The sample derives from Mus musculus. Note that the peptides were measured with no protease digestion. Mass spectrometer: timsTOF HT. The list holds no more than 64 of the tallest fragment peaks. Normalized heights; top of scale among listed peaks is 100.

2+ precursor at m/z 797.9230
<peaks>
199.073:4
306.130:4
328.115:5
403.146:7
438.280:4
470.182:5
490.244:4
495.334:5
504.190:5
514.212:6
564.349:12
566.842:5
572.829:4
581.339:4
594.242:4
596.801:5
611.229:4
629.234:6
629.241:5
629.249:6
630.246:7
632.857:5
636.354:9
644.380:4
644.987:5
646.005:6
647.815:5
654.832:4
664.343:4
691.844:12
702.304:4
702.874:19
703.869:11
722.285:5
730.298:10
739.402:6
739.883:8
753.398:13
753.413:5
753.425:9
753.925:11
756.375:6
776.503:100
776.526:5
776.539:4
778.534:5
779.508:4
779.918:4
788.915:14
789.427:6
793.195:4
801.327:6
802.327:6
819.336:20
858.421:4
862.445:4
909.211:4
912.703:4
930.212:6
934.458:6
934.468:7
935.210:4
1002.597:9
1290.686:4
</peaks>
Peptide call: VLGPKPALPEGTEDTA [confident, 99%]
Formula: C70H115N17O25
Backbone bonds with an ion: 8 of 15
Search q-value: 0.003
From protein: Gelsolin (Gsn, P13020)
Location: 271-286
Neutral mass: 1593.831 Da
Order not fixed by the main ion series: V1-L2, G3-K5, P6-L8, G11-E13
Interpreted peaks: 306.13 [y3] | 403.15 [int GTED] | 495.33 [b5] | 514.21 [int PEGTE] | 629.24 [int PEGTED] | 636.35 [b13-H2O²⁺] | 691.84 [y14²⁺] | 702.87 [b14²⁺] | 722.29 [y7] | 753.40 [b15²⁺] | 776.50 [b8] | 788.92 [parent-H2O²⁺] | 801.33 [y8-H2O] | 819.34 [y8] | 1002.60 [b10]